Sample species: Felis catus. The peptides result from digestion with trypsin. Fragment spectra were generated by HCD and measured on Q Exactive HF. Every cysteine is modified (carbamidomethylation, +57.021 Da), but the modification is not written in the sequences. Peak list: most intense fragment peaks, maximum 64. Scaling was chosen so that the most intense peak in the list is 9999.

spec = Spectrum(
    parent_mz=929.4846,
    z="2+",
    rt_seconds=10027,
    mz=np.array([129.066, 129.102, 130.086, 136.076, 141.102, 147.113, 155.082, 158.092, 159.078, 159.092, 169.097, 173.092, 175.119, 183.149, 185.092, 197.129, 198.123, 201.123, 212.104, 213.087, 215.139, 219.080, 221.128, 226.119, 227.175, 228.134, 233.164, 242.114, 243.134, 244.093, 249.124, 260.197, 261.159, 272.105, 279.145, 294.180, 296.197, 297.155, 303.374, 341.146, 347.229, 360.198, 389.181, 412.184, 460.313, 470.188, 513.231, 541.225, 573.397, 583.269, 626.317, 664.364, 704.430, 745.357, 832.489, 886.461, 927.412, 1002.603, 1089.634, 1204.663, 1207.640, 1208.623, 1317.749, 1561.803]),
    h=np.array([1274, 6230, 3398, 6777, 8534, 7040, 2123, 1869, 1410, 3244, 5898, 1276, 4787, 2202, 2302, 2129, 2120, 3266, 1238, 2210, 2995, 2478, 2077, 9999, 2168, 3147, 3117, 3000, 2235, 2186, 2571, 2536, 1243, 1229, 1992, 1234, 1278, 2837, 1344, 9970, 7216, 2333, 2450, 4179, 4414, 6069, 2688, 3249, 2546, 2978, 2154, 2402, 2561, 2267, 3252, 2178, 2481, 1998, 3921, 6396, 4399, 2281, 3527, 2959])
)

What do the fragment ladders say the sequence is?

The 2+ precursor ion, m/z 929.4846, has neutral mass 1856.955 Da.

y ladder (C-terminus first), start = water + proton (19.018):
y1 147.113: +128.095 = K
y2 260.197: +113.084 = L/I
y3 347.229: +87.032 = S
y4 460.313: +113.084 = L/I
y5 573.397: +113.084 = L/I
y6 704.430: +131.033 = M
y7 832.489: +128.059 = Q
y9 1002.603: +170.114 = possibly A + V, or G + L/I
y10 1089.634: +87.031 = S
y11 1204.663: +115.029 = D
y12 1317.749: +113.086 = L/I
y14 1561.803: +244.054 = possibly D + E
Delta mass, final y ion to intact peptide (MH+): 296.16 = a gap, not read here

The b ions, taken from the N-terminus, build up from a proton (1.007):
b2 169.097: +168.090 = possibly A + P
b3 297.155: +128.058 = Q
b4 412.184: +115.029 = D
b5 541.225: +129.041 = E
b? 927.412: +386.187 = a gap, not read here

Given the precursor mass, the b ion at 927.412 and the y ion at 1002.603 break bonds that are 71.05 apart: A
Given the precursor mass, the b ion at 927.412 and the y ion at 832.489 break bonds that are 99.07 apart: V

The steps fix (168.090 Da)QDELDSAVQMLLSLK, where a mass stands for residues that they leave open. Mass does not tell L from I, so L stands for either.

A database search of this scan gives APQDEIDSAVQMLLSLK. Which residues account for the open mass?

AP weighs 168.090, for the gap of 168.090.
The peptide's calculated mass is 1856.955 Da.

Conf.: 99%
Fragment assignments: 341.146 internal PQD, 141.102 a(2), 347.229 y(3), 147.113 y(1), 1204.663 y(11), 129.102 y(1)-H2O, 470.188 internal PQDE, 169.097 b(2), 460.313 y(4), 412.184 b(4), 1089.634 y(10), 1317.749 y(12), 130.086 y(1)-NH3, 832.489 y(7), 541.225 b(5), 583.269 internal PQDEI, 1561.803 y(14), 297.155 b(3), 513.231 a(5), 704.430 y(6), 573.397 y(5), 260.197 y(2), 927.412 b(9), 1002.603 y(9), 279.145 b(3)-H2O